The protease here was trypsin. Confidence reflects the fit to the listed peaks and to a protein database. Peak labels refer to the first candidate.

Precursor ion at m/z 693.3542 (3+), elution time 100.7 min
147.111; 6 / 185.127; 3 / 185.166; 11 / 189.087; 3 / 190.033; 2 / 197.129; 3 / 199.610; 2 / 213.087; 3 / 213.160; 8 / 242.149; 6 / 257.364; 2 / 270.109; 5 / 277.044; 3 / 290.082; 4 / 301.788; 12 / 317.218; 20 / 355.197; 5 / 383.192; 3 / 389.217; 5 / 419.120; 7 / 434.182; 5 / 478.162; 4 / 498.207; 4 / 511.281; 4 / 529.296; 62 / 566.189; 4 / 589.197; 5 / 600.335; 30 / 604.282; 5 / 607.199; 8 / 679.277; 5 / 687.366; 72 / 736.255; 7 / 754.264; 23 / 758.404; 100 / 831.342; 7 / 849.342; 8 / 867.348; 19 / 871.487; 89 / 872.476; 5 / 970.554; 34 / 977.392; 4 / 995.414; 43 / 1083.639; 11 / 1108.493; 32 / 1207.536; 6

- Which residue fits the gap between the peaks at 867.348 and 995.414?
  The difference is 128.066, which corresponds to glutamine (Q), residue mass 128.059.

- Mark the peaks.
  y8+ at 758.404 | y9+ at 871.487 | y7+ at 687.366 | y5+ at 529.296 | b8+ at 995.414 | y10+ at 970.554 | b9+ at 1108.493 | y6+ at 600.335 | b6+ at 754.264 | y3+ at 317.218 | b7+ at 867.348 | y11+ at 1083.639 | internal IV-CO at 185.166 | b7-H2O+ at 849.342 | internal IV at 213.160 | b5+ at 607.199 | internal C[Carbamidomethyl]EE at 419.120 | b6-H2O+ at 736.255 | y1+ at 147.111 | internal LQ at 242.149 | b5-H2O+ at 589.197 | internal FLQ at 389.217 | internal PDG at 270.109 | internal C[Carbamidomethyl]EEF at 566.189 | b4+ at 478.162 | internal C[Carbamidomethyl]E at 290.082 | internal LA at 185.127 | internal PD at 213.087 | b2+ at 189.087 | internal PDGL at 383.192

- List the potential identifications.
  1. STC[Carbamidomethyl]EEFLQIVLASAPDGLK 0.99

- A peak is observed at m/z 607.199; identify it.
  The ion at m/z 607.199 is b5+, corresponding to the first 5 residues (STCEE), charge 1+.

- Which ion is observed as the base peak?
  Peak at m/z 758.404, assigned y8+: the last 8 residues (ASAPDGLK), charge 1+.

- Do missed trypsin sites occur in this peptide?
  Zero.